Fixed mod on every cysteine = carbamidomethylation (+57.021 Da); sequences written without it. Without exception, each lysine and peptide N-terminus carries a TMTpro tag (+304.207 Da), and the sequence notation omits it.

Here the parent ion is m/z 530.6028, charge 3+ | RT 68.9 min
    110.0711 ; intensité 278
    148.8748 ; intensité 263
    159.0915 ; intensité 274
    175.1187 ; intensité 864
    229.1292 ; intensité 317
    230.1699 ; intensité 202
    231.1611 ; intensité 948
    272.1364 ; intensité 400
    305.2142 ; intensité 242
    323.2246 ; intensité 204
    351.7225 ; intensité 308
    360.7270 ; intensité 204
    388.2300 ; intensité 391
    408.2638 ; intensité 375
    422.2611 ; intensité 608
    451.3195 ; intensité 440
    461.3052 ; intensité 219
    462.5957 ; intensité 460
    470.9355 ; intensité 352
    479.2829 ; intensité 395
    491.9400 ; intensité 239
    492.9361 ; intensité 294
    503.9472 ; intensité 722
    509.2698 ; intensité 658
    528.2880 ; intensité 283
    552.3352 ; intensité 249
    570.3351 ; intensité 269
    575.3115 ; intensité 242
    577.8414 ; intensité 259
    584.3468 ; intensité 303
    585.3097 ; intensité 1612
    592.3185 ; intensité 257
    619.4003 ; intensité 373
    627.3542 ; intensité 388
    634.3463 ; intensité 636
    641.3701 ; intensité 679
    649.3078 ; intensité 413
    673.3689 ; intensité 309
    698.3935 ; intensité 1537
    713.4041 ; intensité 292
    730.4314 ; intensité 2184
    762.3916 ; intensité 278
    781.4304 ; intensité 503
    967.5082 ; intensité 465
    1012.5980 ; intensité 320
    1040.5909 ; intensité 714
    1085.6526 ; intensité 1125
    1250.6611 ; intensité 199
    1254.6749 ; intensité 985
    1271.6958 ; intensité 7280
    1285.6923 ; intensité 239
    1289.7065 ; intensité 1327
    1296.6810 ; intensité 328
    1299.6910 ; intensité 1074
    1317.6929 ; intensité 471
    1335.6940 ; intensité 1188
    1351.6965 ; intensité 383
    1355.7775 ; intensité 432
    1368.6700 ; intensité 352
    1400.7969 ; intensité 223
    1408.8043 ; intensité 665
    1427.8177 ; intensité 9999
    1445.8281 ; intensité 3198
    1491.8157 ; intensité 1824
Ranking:
- RWT[+79.9663]LGGM[+15.9949]VNR	probable
Matched intensity: 22%
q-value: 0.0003
Protein match: SH3 and PX domain-containing protein 2A (Sh3pxd2a, O89032)
Species: Mus musculus
Stretches of unproven order: W2-T3, G5-M7, V8-N9
Peak assignments: y1 175.1187; y3 388.2300; y6 649.3078; y7 762.3916; b1++ 231.1611; y2-NH3 272.1364; y5-CH4SO 528.2880; y6-CH4SO 585.3097; y7-CH4SO 698.3935; b3-H3PO4 730.4314; b4-H3PO4++ 422.2611; b6-H3PO4++ 479.2829; b9-H3PO4 1317.6929; a2 619.4003; parent-CH4SO+++ 509.2698; imm. W 159.0915; cleaved tag 305.2142

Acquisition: Sample origin: Mus musculus. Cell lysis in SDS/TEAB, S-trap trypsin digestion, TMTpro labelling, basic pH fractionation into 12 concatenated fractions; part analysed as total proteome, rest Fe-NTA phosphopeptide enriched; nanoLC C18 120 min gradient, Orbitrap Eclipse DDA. Protease: trypsin.